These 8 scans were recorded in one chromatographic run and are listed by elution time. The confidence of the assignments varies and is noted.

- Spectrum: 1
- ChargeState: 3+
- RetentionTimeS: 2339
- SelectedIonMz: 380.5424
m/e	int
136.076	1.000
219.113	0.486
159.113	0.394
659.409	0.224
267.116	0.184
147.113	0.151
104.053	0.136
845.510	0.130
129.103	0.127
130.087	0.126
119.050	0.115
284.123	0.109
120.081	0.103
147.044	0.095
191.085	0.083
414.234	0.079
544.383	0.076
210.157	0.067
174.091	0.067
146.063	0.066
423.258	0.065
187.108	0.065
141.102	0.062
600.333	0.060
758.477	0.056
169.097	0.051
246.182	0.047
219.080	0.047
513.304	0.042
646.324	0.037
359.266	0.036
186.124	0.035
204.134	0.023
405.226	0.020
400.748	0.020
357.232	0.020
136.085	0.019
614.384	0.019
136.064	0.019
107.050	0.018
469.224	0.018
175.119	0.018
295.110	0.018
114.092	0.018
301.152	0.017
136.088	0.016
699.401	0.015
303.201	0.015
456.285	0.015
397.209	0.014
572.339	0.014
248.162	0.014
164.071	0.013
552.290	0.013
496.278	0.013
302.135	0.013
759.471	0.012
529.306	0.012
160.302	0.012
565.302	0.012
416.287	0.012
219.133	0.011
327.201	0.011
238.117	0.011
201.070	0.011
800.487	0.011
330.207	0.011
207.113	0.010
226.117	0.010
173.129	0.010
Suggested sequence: YMSVDK(+57.02)IVK [more likely than not, 70%] / none of these [less likely, 30%]
Peak labels:
104.053  Imm-M
129.103  y1-H2O
130.087  y1-NH3
136.076  Imm-Y
147.113  y1
159.113  int(SV-CO)
169.097  int(SV-H2O)
187.108  int(SV)
191.085  int(MS-CO)
201.070  int(MS-H2O)
219.080  int(MS)
246.182  y2
267.116  a2
284.123  int(SVD-H2O)
295.110  b2
301.152  int(DK(+57.02))
302.135  int(SVD)
330.207  y5(2+)
359.266  y3
414.234  int(DK(+57.02)I)
423.258  y7(2+)
513.304  int(VDK(+57.02)I)
544.383  y4
659.409  y5
758.477  y6
845.510  y7

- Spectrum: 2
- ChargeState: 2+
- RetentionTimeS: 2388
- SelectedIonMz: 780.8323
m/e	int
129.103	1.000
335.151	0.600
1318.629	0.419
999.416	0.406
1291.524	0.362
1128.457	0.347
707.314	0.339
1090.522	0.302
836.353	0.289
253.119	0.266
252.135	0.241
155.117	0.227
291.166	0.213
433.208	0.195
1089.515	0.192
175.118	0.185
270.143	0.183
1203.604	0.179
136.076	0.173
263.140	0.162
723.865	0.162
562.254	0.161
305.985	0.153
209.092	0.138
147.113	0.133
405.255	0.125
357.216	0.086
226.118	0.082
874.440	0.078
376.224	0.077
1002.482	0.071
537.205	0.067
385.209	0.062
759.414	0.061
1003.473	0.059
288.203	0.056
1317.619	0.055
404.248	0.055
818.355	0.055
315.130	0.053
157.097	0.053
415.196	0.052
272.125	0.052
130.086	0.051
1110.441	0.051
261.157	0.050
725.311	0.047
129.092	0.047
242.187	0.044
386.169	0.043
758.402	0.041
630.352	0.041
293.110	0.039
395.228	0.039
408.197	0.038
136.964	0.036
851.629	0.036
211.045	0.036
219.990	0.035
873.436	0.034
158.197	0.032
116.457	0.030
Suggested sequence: (+26.02)-DKYEYEGISDC(+57.02)R [highly likely, 85%] / none of these [less likely, 15%]
Calculated monoisotopic mass: 1559.6562 Da | Mass error: -4.0 ppm | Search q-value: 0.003 | Protein's organism: Clostridioides difficile
Peak labels:
136.076  Imm-Y
175.118  y1
252.135  b2-H2O
253.119  b2-NH3
270.143  b2
293.110  int(YE)
335.151  y2
415.196  b3-H2O
433.208  b3
537.205  y4
562.254  b4
707.314  y6
725.311  b5
836.353  y7
999.416  y8
1110.441  y9-H2O
1128.457  y9
1291.524  y10

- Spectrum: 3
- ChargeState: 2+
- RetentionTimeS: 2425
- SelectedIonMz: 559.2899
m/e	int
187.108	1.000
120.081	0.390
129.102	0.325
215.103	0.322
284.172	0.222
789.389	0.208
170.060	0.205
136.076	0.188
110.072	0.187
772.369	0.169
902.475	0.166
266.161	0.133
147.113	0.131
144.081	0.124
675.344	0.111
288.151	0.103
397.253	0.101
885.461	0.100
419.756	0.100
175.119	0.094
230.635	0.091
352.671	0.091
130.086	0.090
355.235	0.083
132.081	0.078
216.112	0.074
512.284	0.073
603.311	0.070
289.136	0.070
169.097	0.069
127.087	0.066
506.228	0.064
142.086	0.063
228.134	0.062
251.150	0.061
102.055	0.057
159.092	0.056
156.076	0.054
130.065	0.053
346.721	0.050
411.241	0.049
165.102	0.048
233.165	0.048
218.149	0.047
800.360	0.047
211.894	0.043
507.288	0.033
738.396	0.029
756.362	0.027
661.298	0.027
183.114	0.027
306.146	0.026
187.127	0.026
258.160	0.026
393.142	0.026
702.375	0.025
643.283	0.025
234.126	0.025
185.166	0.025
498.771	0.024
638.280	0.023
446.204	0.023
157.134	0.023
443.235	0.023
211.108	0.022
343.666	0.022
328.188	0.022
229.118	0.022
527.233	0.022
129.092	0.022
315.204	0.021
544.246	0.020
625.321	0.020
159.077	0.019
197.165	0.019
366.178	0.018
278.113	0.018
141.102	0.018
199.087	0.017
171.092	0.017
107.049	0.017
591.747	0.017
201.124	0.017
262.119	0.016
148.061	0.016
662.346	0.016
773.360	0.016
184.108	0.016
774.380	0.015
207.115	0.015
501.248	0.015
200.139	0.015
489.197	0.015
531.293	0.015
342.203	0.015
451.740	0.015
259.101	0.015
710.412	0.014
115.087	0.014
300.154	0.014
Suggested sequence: DVLNYDIHK at M+1 [almost certain, 99%]
Calculated monoisotopic mass: 1115.5611 Da | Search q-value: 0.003 | Protein's organism: Clostridioides difficile
Peak labels:
110.072  Imm-H
129.102  y1-H2O
130.086  y1-NH3
136.076  Imm-Y
147.113  y1
187.108  a2
200.139  int(LN-CO)
201.124  int(DI-CO)
215.103  b2
228.134  int(LN)
229.118  int(DI)
251.150  int(IH)
266.161  y2-H2O
278.113  int(NY)
284.172  y2
328.188  b3
366.178  int(DIH)
393.142  int(NYD)
397.253  y3
451.740  y7(2+)
506.228  int(LNYD)
512.284  y4
675.344  y5
772.369  y6-NH3
789.389  y6
902.475  y7

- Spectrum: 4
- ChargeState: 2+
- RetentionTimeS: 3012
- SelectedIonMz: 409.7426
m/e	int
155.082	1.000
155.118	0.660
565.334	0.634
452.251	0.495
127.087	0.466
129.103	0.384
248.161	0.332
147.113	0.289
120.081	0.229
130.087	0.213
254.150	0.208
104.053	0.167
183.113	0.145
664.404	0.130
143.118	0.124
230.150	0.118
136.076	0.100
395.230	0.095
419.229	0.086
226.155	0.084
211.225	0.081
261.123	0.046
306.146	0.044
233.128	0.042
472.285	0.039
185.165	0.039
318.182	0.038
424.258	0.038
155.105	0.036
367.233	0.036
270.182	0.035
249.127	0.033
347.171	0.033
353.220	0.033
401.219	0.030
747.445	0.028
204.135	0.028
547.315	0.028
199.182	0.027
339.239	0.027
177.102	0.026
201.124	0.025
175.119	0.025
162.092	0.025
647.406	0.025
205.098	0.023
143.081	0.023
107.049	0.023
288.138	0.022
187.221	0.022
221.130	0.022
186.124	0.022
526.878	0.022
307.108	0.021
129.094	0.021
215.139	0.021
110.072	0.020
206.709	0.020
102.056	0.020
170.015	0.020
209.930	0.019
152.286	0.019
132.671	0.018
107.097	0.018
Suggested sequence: (+26.02)-AGVIGFTK [more likely than not, 75%] / none of these [less likely, 25%]
Peak labels:
120.081  Imm-F
127.087  a2
129.103  y1-H2O
130.087  y1-NH3
147.113  y1
155.082  b2
177.102  int(GF-CO)
205.098  int(GF)
226.155  a3
230.150  y2-H2O
248.161  y2
254.150  b3
270.182  int(GVI)
306.146  int(GFT)
318.182  int(IGF)
339.239  a4
367.233  b4
395.230  y3
419.229  int(IGFT)
424.258  b5
452.251  y4
565.334  y5
664.404  y6

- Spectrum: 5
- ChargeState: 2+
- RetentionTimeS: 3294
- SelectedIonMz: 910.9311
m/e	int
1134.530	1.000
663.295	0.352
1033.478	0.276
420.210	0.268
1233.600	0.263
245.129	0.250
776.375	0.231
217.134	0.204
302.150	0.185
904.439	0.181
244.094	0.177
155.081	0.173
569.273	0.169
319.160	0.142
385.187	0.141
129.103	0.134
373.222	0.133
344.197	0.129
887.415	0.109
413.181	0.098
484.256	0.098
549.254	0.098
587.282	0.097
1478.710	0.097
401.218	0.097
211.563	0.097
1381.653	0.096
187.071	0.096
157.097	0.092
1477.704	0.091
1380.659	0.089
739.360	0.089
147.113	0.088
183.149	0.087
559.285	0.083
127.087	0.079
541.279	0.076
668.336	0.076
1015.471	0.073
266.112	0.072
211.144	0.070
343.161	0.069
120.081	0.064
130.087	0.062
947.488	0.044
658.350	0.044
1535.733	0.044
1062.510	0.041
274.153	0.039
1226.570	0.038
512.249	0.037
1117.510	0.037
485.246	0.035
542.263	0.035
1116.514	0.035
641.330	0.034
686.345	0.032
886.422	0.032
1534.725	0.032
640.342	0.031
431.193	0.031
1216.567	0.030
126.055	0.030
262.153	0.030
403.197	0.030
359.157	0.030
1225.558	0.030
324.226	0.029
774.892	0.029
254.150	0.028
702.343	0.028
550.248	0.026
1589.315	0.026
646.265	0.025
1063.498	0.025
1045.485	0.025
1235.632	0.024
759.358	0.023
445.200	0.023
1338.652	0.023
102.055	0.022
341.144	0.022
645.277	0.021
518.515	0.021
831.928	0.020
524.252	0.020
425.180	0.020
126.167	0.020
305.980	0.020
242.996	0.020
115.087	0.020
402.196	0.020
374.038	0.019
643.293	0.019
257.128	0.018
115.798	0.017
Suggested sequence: VGEGPFVTEQINETGDK at M+1 [highly likely, 90%]
Calculated monoisotopic mass: 1818.8636 Da | Protein's organism: Clostridioides difficile
Peak labels:
102.055  Imm-E
120.081  Imm-F
127.087  int(GP-CO)
129.103  a2
130.087  y1-NH3
147.113  y1
155.081  int(GP)
157.097  b2
187.071  int(GE)
217.134  int(PF-CO)
244.094  int(NE)
245.129  int(PF)
302.150  int(GPF)
319.160  y3
341.144  int(GEGP)
343.161  b4
344.197  int(PFV)
359.157  int(TEQ)
401.218  int(GPFV)
402.196  y4-H2O
420.210  y4
431.193  int(EGPF)
549.254  y5
559.285  a6
569.273  b6-H2O
587.282  b6
645.277  y6-H2O
646.265  y6-NH3
663.295  y6
668.336  b7-H2O
686.345  b7
702.343  int(PFVTEQ)
739.360  y13(2+)
759.358  y7-NH3
776.375  y7
886.422  y8-H2O
887.415  y8-NH3
904.439  y8
1015.471  y9-H2O
1033.478  y9
1116.514  y10-H2O
1117.510  y10-NH3
1134.530  y10
1216.567  y11-NH3
1233.600  y11
1380.659  y12
1381.653  y12 iso1
1477.704  y13
1478.710  y13 iso1
1534.725  y14
1535.733  y14 iso1

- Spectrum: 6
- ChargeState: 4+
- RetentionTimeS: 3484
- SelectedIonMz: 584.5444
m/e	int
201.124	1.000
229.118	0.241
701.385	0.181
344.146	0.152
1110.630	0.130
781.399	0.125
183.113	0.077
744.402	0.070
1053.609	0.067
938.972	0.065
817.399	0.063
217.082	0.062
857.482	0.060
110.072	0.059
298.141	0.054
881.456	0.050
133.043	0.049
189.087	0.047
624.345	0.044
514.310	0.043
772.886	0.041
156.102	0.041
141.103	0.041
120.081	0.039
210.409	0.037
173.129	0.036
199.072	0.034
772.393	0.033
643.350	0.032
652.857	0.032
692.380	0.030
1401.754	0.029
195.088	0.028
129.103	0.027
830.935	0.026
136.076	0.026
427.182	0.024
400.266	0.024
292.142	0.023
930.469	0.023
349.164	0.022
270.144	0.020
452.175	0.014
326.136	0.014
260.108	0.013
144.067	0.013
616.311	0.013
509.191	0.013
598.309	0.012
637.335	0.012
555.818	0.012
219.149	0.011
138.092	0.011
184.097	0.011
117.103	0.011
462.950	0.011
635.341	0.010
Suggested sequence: DLDIDTVC(+57.02)PGHGPVLTENPRK at M+2 [almost certain, 99%]
Calculated monoisotopic mass: 2332.1481 Da | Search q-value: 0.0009 | Protein's organism: Clostridioides difficile
Peak labels:
110.072  Imm-H
129.103  y1-H2O
133.043  Imm-C(cam)
189.087  int(DT-CO)
195.088  int(GH)
199.072  int(DT-H2O)
201.124  a2
217.082  int(DT)
229.118  b2
260.108  int(VC(+57.02))
292.142  int(PGH)
326.136  b3-H2O
344.146  b3
349.164  int(PGHG)
400.266  y3
452.175  int(C(+57.02)PGH)
514.310  y4
555.818  y10(2+)
624.345  y11(2+)
643.350  y5
652.857  y12(2+)
692.380  y13-H2O(2+)
701.385  y13(2+)
744.402  y6
772.393  y14-H2O(2+)
772.886  y14-NH3(2+)
781.399  y14(2+)
830.935  y15(2+)
857.482  y7
881.456  y16(2+)
938.972  y17(2+)
1053.609  y9
1110.630  y10
1401.754  y13

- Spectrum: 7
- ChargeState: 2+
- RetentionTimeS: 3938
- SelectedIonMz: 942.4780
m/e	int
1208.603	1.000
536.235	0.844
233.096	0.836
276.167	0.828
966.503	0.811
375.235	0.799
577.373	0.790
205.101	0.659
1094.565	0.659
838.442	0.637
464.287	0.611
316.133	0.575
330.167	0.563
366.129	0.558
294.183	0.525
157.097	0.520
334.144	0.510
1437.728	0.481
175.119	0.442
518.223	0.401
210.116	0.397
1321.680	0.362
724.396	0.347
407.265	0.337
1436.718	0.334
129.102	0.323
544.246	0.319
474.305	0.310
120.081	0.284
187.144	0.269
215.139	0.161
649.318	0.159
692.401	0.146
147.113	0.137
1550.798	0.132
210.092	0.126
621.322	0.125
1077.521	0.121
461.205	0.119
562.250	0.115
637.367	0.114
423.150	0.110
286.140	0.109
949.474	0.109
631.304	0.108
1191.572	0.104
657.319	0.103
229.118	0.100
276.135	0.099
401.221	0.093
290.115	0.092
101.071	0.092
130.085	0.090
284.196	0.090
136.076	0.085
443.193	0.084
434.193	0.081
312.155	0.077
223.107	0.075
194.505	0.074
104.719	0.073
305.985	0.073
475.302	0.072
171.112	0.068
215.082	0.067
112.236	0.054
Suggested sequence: TMTLDLNQQNSYVVTR at M+1 [highly likely, 90%]
Calculated monoisotopic mass: 1881.9255 Da | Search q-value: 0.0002 | Protein's organism: Clostridioides difficile
Peak labels:
101.071  Imm-Q
136.076  Imm-Y
175.119  y1
187.144  int(TL-CO)
205.101  a2
215.139  int(TL)
229.118  int(LD)
233.096  b2
276.167  y2
312.155  int(TLD-H2O)
316.133  b3-H2O
330.167  int(TLD)
334.144  b3
375.235  y3
461.205  int(MTLD)
474.305  y4
544.246  b5-H2O
562.250  b5
637.367  y5
724.396  y6
838.442  y7
949.474  y8-NH3
966.503  y8
1094.565  y9
1191.572  y10-NH3
1208.603  y10
1321.680  y11
1436.718  y12
1437.728  y12 iso1

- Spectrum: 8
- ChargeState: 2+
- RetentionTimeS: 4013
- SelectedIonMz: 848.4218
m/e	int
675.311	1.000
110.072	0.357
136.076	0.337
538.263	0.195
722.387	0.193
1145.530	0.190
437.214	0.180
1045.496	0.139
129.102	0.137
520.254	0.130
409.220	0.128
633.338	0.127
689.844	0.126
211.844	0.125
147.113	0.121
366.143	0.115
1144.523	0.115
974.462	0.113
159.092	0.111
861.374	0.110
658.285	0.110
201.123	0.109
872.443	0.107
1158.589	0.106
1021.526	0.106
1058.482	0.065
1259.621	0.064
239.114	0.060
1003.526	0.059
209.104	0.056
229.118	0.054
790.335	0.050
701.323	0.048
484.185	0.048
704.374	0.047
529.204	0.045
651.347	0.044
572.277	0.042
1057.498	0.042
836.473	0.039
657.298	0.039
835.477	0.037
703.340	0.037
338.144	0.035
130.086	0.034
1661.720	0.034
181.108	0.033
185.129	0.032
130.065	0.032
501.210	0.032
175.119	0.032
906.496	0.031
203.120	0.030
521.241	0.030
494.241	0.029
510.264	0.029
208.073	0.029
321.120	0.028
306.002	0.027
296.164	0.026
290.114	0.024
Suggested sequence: DIAHTLALADPN(-17.03)GNYK [less likely, 35%] / DIAHTLALADPNGN(-17.03)YK [less likely, 35%] / none of these [less likely, 30%]
These differ only in where the modification sits.
Peak labels (top candidate):
110.072  Imm-H
129.102  y1-H2O
130.086  y1-NH3
136.076  Imm-Y
147.113  y1
181.108  int(AH-CO)
185.129  int(IA)
201.123  a2
209.104  int(AH)
229.118  b2
239.114  int(HT)
366.143  int(PN(-17.03)GN)
409.220  a4
437.214  b4
510.264  a5
520.254  b5-H2O
529.204  int(PN(-17.03)GNY)
538.263  b5
633.338  b6-H2O
651.347  b6
658.285  y6-NH3
675.311  y6
689.844  y13-H2O(2+)
704.374  b7-H2O
722.387  b7
790.335  y7
835.477  b8
836.473  b8 iso1
861.374  y8
906.496  b9
974.462  y9
1003.526  b10-H2O
1021.526  b10
1045.496  y10
1158.589  y11
1259.621  y12

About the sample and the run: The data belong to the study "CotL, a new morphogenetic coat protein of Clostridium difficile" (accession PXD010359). Source species: Clostridioides difficile 630. Sample conditions: strain: 630; material: spores; extract: total spore proteins, urea 8 M. The peptides result from digestion with trypsin. MS/MS on Q Exactive HF, fragmentation by HCD.